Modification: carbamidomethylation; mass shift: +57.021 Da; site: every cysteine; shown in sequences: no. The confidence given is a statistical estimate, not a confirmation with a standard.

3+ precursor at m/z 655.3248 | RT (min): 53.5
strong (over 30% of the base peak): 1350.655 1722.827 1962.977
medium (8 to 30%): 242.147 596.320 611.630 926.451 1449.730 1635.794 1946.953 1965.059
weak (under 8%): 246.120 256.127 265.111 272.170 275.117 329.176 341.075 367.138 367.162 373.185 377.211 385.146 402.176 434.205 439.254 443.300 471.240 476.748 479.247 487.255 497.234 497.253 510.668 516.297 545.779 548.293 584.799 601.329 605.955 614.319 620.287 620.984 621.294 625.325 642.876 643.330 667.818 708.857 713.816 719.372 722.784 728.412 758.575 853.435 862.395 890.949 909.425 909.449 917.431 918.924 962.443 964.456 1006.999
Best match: IQSWVPYKENVWVCR
Confidence: 99%
Mods: only the fixed ones
Chemical formula: C91H134N24O23S
Explained intensity: 54%
Backbone bonds with an ion: 8 of 14
Observed mass: 1962.953 Da
Order not shown by the fragments: I1-Q2, P6-Y7, E9-N10, W12-R15
Fragment ions: y4 = 620.287, y5 = 719.372, y7 = 962.443, y8^2 = 545.779, y10 = 1350.655, y11 = 1449.730, y12 = 1635.794, y13 = 1722.827, b2 = 242.147, b3 = 329.176, b5 = 614.319, y14-17^2 = 917.431, b4-18 = 497.253, b5-18 = 596.320, int. SWV = 373.185, int. QSW = 402.176

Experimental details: Digestion: trypsin.